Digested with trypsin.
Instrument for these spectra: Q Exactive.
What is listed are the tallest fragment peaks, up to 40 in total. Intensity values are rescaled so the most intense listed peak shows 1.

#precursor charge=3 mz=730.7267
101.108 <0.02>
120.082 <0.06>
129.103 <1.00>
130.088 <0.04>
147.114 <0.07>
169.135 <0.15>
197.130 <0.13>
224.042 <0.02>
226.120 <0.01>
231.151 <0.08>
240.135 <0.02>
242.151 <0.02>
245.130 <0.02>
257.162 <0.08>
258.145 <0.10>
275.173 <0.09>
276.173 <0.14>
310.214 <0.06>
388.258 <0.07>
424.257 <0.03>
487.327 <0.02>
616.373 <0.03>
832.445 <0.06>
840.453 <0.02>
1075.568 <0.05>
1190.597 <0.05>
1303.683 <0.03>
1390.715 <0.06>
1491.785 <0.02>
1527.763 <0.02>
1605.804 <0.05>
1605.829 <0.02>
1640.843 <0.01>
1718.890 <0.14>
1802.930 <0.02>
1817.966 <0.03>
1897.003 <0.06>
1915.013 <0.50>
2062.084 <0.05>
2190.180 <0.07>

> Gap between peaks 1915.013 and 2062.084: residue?
The distance between the peaks is 147.071, which fits the residue mass of phenylalanine (F), 147.068.

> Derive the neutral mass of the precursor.
The calculation (m/z − 1.00728) × 3 returns 2189.158 Da.

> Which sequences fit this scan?
KFPVLNTSIDDKTDEVIQK (almost certain, 99%)

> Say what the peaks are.
y1 = 147.114; y2 = 275.173; y3 = 388.258; y4 = 487.327; y5 = 616.373; y7 = 832.445; y9 = 1075.568; y10 = 1190.597; y11 = 1303.683; y12 = 1390.715; y14 = 1605.804; y15 = 1718.890; y16 = 1817.966; y17 = 1915.013; y18 = 2062.084; b2 = 276.173; b16 = 1802.930; y1-18 = 129.103; y1-17 = 130.088; y2-18 = 257.162; y2-17 = 258.145; y17-18 = 1897.003; a1 = 101.108; precursor = 2190.180; int PV-28 = 169.135; int PV = 197.130; int IQ = 242.151; int FP = 245.130; int PVL = 310.214; int PVLN = 424.257; imm F = 120.082

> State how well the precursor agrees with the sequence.
Compared with the calculated m/z (730.7266), the error amounts to +0.1 ppm.

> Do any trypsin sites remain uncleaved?
Cleavage was missed after K1 and K12, for a total of 2.

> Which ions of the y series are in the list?
y1, y2, y3, y4, y5, y7, y9, y10, y11, y12, y14, y15, y16, y17 and y18.

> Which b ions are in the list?
b2 and b16.